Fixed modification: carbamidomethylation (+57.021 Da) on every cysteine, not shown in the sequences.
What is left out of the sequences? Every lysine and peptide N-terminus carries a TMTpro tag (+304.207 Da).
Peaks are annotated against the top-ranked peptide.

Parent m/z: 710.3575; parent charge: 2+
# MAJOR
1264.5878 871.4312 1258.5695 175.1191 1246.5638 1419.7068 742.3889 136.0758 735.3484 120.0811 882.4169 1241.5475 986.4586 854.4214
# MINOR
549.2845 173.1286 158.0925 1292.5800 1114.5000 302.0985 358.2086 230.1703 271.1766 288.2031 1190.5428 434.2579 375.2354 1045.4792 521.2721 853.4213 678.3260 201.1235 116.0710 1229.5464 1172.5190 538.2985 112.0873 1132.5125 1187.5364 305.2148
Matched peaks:
175.12  y1 +R
288.20  y2 +I
375.24  y3 +S
538.30  y4 +Y
742.39  y6 +GF
871.43  y7 +E
986.46  y8 +D
434.26  b1 +E
549.28  b2 +D
678.33  b3 +E
735.35  b4 +G
882.42  b5 +F
1045.48  b6 +Y
1132.51  b7 +S
158.09  y1-17
271.18  y2-17
358.21  y3-17
853.42  y7-18
1114.50  b7-18
854.42  a5
1419.71  prec
173.13  int SI-28
201.12  int SI
302.10  int DEG
112.09  imm. R-17
120.08  imm. F
136.08  imm. Y
305.21  whole tag
Possible sequences:
- EDEGFYSIR: 99%
PTMs: only the fixed ones
Elemental formula: C57[13C]7H95N13[15N]2O21
Monoisotopic mass: 1418.7002 Da
Precursor mass error: +0.1 ppm
Share of listed intensity explained: 59%
From protein: Myomesin-3 (MYOM3, A0A9F2N3M7)
Residues: 319-327
Species: Python bivittatus
Precursor neutral mass: 1418.700 Da
Order not shown by the fragments: none

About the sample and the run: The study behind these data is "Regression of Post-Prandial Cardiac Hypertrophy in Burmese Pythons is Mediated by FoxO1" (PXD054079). Taxonomy: Python bivittatus. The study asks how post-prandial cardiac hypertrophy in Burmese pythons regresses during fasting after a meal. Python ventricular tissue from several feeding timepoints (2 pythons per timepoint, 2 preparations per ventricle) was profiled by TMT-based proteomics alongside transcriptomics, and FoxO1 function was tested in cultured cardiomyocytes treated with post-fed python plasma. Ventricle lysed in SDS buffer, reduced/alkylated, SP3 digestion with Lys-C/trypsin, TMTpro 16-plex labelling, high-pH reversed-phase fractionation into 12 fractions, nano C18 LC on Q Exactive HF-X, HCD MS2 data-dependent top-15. The sample: material: heart ventricle tissue; mixed: pooled feeding timepoints (TMT multiplex). Protease for the digest: trypsin. Spectra from Q Exactive HF-X. Where isotope peaks gave a fragment's charge, it was converted to its singly charged m/z.